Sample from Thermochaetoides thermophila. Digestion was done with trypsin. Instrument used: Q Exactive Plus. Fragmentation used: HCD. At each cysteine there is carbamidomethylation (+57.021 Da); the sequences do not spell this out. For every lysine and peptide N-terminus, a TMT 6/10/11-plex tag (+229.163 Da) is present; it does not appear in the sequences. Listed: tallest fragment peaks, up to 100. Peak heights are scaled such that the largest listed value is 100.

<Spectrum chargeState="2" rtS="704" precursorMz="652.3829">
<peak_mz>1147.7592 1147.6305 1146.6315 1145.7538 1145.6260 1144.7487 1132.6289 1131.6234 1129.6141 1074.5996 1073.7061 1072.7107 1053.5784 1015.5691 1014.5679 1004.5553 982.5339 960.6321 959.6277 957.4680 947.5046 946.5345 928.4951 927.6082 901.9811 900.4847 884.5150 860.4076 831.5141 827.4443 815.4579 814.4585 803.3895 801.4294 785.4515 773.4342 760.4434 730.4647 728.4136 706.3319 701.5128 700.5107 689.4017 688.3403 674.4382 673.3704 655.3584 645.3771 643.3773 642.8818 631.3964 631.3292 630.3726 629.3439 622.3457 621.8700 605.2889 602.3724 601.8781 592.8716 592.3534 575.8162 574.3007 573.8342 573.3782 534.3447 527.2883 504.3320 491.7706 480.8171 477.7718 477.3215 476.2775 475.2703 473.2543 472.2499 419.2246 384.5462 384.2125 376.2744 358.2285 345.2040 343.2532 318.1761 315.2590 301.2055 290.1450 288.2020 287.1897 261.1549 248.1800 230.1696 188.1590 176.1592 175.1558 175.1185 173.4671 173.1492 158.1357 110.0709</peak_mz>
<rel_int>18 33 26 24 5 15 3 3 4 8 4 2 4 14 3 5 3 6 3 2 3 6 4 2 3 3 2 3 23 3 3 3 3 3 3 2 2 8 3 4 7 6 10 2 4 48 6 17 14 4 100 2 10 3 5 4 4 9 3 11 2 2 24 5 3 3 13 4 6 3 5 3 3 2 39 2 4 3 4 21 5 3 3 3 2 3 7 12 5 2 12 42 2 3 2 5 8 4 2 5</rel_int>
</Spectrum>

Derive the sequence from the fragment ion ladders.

For precursor m/z 652.3829 and charge 2+: neutral mass 1302.751 Da.

y ladder, starting at 19.018 for water plus a proton, read from the C-terminus:
y1 376.2744: +357.2566 = K(+229.16)
y2 477.3215: +101.0471 = T
y3 534.3447: +57.0232 = G
y4 631.3964: +97.0517 = P
y5 730.4647: +99.0683 = V
y6 831.5141: +101.0494 = T
y7 946.5345: +115.0204 = D
Taking the last y ion from MH+ leaves 357.22 = a gap consistent with Q, or A + G, after taking off the terminal +229.16

From the N-terminus, the b series, with one proton (1.007) as its origin:
b1 287.1897: +286.1824 = G with the terminal +229.16
b2 358.2285: +71.0388 = A
b3 473.2543: +115.0258 = D
b4 574.3007: +101.0464 = T
b5 673.3704: +99.0697 = V
b7 827.4443: +154.0739 = a gap consistent with G + P
b8 928.4951: +101.0508 = T
End of the b ladder to MH+ - H2O: 357.25 = K(+229.16)

So the match is GADTVPGTK, and its mass works out to 1302.755 Da.

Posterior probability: 99%
Explained peaks:
mz,ion
631.3964,y4
673.3704,b5
230.1696,intact tag
473.2543,b3
574.3007,b4
831.5141,y6
376.2744,y1
645.3771,a5
643.3773,prec-H2O²⁺
730.4647,y5
655.3584,b5-H2O
946.5345,y7
358.2285,b2
287.1897,b1
928.4951,b8
477.3215,y2
534.3447,y3
827.4443,b7